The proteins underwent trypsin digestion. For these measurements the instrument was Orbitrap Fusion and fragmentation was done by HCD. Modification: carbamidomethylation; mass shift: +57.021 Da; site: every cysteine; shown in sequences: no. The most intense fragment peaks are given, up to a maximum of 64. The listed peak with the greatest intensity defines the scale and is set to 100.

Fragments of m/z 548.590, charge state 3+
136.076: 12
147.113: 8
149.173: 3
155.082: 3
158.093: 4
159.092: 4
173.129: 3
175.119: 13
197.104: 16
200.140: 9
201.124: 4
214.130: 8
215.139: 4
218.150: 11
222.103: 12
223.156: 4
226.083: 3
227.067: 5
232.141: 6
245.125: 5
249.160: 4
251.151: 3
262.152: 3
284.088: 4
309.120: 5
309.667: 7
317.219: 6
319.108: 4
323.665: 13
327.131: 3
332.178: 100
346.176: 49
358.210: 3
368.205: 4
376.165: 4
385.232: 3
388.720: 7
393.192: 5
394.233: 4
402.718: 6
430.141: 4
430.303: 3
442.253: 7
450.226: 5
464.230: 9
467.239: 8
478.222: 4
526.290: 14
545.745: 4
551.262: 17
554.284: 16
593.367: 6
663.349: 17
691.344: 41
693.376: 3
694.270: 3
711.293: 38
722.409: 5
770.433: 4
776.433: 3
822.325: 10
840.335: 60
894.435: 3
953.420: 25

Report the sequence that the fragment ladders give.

Precursor m/z 548.590, charge 3+, neutral mass 1642.748 Da.

y series | from C-terminus | start H2O + H+ (19.018):
y1 175.119: +156.101 = R
y2 262.152: +87.033 = S
y3 393.192: +131.040 = M
y4 464.230: +71.038 = A
y5 551.262: +87.032 = S
y6 711.293: +160.031 = C(+57.02)
y7 840.335: +129.042 = E
y8 953.420: +113.085 = L/I
From the last y ion to the intact peptide (MH+): 690.34 = residues left unassigned

b series from the N-terminal end, starting value H+ (1.007):
b2 214.130: +213.123 = a mass that would fit G + R, or N + V
b4 368.205: +154.075 = a mass that would fit G + P
b5 554.284: +186.079 = W
b6 691.344: +137.060 = H

Sequence with mass gaps: <213.123><154.075>WHLECSAMSR. Each L may be isoleucine.

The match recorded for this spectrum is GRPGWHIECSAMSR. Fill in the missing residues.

- GR: calculated 213.123, observed 213.123
- PG: calculated 154.074, observed 154.075
Whole peptide: calculated 1642.746 Da, measured 1642.748.

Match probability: 99%
Ions assigned:
mz,ion
175.119,y1
262.152,y2
393.192,y3
464.230,y4
551.262,y5
711.293,y6
840.335,y7
953.420,y8
545.745,y9²⁺
214.130,b2
368.205,b4
554.284,b5
691.344,b6
346.176,b6²⁺
402.718,b7²⁺
467.239,b8²⁺
158.093,y1-NH3
245.125,y2-NH3
376.165,y3-NH3
694.270,y6-NH3
822.325,y7-H2O
197.104,b2-NH3
526.290,a5
663.349,a6
155.082,int PG
223.156,int HI-CO
251.151,int HI
319.108,int CSA
478.222,int PGWH
159.092,immonium W
Probable co-eluting peptide: ENGAEYLVAK/2 at m/z 547.28, with y1 147.113, y2 218.150, y3 317.219, y4 430.303, y5 593.367, y6 722.409